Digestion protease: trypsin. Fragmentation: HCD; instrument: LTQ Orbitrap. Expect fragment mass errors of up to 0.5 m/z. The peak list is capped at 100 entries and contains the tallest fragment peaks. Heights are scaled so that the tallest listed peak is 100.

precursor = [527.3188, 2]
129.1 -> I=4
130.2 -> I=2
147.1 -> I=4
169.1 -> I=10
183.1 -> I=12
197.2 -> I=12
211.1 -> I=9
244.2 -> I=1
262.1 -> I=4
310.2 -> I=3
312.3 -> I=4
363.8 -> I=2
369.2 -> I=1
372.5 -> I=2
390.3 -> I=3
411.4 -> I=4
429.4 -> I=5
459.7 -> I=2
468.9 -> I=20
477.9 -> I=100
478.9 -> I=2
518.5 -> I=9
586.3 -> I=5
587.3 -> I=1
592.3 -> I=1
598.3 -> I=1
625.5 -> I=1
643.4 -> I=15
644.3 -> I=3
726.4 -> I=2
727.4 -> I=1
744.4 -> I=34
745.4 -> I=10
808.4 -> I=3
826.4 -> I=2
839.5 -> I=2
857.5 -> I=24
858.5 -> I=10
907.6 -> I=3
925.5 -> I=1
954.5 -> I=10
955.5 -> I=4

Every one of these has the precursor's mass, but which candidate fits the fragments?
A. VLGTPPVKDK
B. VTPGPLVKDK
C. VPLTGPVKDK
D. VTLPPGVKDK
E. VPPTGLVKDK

Best fit: C
Matching b and y ions: 7 for A, 6 for B, 15 for C, 8 for D and 9 for E.

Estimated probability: 99%
Peak labels:
mz,ion
129.1,y1-H2O+
147.1,y1+
169.1,a2+
197.2,b2+
262.1,y2+
310.2,b3+
390.3,y3+
411.4,b4+
429.4,y8++
468.9,y9-H2O++
477.9,y9++
518.5,parent-H2O++
586.3,y5+
587.3,y5+ isotope
643.4,y6+
644.3,y6+ isotope
726.4,y7-H2O+
744.4,y7+
745.4,y7+ isotope
839.5,y8-H2O+
857.5,y8+
858.5,y8+ isotope
907.6,b9+
954.5,y9+
955.5,y9+ isotope